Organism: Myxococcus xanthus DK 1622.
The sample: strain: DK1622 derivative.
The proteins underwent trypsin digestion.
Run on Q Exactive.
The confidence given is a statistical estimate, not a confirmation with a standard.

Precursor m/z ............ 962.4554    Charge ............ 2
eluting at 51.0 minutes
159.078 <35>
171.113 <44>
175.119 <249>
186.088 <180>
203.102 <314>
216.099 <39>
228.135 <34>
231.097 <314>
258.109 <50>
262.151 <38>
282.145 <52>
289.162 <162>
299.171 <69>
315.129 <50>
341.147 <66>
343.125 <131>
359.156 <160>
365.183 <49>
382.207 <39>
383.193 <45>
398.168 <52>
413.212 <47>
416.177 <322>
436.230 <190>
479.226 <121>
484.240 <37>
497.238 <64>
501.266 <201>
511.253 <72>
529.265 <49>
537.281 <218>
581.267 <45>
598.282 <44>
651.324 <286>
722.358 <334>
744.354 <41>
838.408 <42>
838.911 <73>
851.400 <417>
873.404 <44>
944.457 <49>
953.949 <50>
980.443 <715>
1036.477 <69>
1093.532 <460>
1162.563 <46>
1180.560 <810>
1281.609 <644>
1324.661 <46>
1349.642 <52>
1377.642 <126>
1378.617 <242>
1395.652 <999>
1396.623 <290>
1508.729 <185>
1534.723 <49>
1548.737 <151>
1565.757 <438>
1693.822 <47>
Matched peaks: 175.119 (y1), 289.162 (y2), 436.230 (y3), 537.281 (y4), 651.324 (y5), 722.358 (y6), 851.400 (y7), 980.443 (y8), 1093.532 (y9), 1180.560 (y10), 1281.609 (y11), 1395.652 (y12), 1508.729 (y13), 1565.757 (y14), 1693.822 (y15), 231.097 (b2), 359.156 (b3), 416.177 (b4), 529.265 (b5), 744.354 (b7), 1377.642 (y12-H2O), 1378.617 (y12-NH3), 1548.737 (y14-NH3), 838.408 (y15-H2O++), 341.147 (b3-H2O), 398.168 (b4-H2O), 511.253 (b5-H2O), 203.102 (a2), 501.266 (a5), 953.949 (prec-NH3++), 171.113 (int. GL), 186.088 (int. QG), 216.099 (int. NT), 228.135 (int. LN), 258.109 (int. EQ), 299.171 (int. QGL), 315.129 (int. EQG), 413.212 (int. QGLN), 838.911 (y15-H2O++ isotope)
Possible peptides:
  TEQGLNTSLEEANTFNR (prob. 99%)
Chemical formula: C79H126N24O32; Precursor mass error: -0.4 ppm; Explained intensity: 87%; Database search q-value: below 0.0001; Protein match: Group II decarboxylase family protein (MXAN_5012, Q1D2F6); Taxon: Myxococcus xanthus; Observed mass: 1922.896 Da